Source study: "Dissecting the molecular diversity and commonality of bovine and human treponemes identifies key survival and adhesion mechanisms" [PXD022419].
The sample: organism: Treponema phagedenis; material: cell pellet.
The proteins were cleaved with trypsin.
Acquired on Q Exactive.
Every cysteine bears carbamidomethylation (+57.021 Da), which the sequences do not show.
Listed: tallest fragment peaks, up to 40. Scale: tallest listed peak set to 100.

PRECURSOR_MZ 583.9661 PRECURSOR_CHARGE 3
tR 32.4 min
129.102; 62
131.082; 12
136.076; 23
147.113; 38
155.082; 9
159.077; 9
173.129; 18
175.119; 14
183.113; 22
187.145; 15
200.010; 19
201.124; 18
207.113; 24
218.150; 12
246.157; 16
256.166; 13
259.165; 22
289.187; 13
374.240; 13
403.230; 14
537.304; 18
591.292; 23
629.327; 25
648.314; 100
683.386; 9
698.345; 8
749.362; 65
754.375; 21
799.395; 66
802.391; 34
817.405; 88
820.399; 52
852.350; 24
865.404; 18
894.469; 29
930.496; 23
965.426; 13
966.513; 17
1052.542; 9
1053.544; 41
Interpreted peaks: 648.314 y7 | 817.405 b9 | 799.395 b9-H2O | 749.362 y8 | 129.102 y1-H2O | 820.399 y9 | 147.113 y1 | 802.391 b18 2+ | 629.327 b7 | 591.292 y6 | 930.496 b10 | 201.124 y2-NH3 | 403.230 y4 | 289.187 y3 | 218.150 y2 | 131.082 internal-TG-CO | 159.077 internal-TG | 698.345 b8-H2O
Putative peptide: KSIAGGN[+0.9840]STLATGGMNAAK
P(correct): 90%
PTMs: deamidation on N7
Explained intensity: 62%
Backbone bonds with an ion: 10 of 18
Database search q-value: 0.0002
Measured neutral mass: 1748.876 Da
Order not fixed by the main ion series: K1-N7, S8-T9, G14-M15